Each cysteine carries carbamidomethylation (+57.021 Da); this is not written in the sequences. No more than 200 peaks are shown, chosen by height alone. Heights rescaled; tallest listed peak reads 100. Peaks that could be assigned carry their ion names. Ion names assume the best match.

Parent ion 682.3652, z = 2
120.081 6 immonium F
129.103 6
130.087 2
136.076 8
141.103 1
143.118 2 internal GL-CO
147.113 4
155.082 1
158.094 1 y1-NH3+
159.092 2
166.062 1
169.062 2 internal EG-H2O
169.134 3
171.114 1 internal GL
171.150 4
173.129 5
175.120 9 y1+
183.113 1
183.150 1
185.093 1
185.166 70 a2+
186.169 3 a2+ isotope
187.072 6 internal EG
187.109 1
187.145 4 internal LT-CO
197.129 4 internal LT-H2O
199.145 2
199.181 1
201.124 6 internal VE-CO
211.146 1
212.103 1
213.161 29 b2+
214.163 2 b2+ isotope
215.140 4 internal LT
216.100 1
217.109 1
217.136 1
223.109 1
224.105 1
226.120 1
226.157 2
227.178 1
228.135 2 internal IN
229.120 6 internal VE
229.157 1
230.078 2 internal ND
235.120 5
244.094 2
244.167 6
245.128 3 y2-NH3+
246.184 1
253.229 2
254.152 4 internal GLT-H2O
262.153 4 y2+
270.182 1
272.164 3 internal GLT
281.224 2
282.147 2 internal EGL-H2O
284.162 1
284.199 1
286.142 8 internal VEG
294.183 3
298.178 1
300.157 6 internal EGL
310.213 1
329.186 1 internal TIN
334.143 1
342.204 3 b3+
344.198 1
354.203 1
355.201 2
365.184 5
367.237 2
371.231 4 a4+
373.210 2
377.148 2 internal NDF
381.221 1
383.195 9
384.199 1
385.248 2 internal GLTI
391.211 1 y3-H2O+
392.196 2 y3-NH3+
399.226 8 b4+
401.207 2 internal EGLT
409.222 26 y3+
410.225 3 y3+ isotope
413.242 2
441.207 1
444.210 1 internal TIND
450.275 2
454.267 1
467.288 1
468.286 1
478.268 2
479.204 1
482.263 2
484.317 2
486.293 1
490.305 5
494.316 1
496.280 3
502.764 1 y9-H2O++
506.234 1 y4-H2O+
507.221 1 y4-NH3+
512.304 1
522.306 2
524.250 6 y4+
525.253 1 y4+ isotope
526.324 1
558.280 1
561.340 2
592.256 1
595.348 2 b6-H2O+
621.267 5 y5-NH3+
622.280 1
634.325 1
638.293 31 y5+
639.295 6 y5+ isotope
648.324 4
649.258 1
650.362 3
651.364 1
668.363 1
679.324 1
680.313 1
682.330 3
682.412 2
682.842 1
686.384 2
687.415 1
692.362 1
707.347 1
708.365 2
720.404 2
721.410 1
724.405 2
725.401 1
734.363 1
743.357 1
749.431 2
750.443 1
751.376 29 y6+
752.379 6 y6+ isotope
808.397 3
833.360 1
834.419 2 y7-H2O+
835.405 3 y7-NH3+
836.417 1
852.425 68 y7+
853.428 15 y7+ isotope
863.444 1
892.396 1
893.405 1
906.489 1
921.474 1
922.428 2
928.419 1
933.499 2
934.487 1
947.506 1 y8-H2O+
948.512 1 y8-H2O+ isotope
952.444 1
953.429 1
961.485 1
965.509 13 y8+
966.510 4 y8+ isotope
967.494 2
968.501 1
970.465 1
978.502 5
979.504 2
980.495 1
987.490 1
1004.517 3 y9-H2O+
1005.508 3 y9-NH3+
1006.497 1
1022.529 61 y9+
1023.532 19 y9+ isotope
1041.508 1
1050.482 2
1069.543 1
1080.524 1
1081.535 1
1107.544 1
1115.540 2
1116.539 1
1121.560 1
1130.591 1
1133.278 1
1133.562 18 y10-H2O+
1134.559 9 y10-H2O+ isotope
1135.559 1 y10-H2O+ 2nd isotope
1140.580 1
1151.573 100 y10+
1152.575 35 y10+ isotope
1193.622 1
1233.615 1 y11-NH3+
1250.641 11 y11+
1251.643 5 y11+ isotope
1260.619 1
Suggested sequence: IVEGLTINDFSR, high, 99%
Modified residues: none | Molecular formula: C60H98N16O20 | Mass error: +1.1 ppm | Explained intensity: 75% | Backbone bonds with an ion: 11 of 11 | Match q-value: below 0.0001 | Order taken from the database: none

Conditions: The specimen is from Zalophus californianus. Proteomics of cerebrospinal fluid from stranded California sea lions to find candidate biomarkers of domoic acid toxicosis. Animals were grouped as acute toxicosis (n=8), chronic toxicosis (n=19) or no toxicosis (n=13), with 40 post-mortem CSF samples analysed label-free. Sample details: material: cerebrospinal fluid; setting: stranded animals in rehabilitation, collected post-mortem. Proteins were proteolysed with trypsin. Instrument = Orbitrap Fusion Lumos.